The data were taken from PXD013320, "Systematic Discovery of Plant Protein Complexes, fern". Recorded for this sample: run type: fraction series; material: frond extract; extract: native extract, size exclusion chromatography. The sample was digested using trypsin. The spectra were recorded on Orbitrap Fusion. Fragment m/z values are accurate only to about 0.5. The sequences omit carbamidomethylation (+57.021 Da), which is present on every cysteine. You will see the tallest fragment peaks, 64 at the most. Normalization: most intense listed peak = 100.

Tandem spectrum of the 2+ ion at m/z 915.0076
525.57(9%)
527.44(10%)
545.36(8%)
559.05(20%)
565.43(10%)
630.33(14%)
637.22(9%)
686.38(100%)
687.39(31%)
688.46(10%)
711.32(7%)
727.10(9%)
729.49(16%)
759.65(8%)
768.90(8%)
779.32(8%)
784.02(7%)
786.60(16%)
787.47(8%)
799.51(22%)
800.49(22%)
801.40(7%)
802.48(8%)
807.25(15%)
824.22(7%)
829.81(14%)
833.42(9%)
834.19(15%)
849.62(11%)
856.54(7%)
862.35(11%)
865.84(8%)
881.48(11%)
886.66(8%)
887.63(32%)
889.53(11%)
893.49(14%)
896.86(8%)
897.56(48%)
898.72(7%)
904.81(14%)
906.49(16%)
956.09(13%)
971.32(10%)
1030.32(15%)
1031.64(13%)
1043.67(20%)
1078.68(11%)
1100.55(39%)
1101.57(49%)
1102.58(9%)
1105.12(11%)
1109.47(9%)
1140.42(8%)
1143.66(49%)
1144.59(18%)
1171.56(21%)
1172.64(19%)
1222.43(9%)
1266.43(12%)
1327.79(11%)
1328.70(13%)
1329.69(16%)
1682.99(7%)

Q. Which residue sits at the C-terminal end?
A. K = lysine.

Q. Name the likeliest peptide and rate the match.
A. WAMLGVAGMLIPDLLTK
Match probability: 99%

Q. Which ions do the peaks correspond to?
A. 559.05 b5 | 630.33 a6 | 686.38 y6 | 687.39 y6 M+1 | 711.32 b7-18 | 729.49 b7 | 786.60 y15^2+ or b8 | 799.51 y7 | 1030.32 b10 | 1043.67 y9 | 1100.55 y10 | 1143.66 b11 | 1144.59 b11 M+1 | 1171.56 y11 | 1172.64 y11 M+1 | 1327.79 y13 | 1682.99 b16

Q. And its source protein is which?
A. Chlorophyll a-b binding protein, chloroplastic (KP509_21G064400, A0A8T2SAN7), residues 101 to 117 (not unique: other genes encoding it, 1).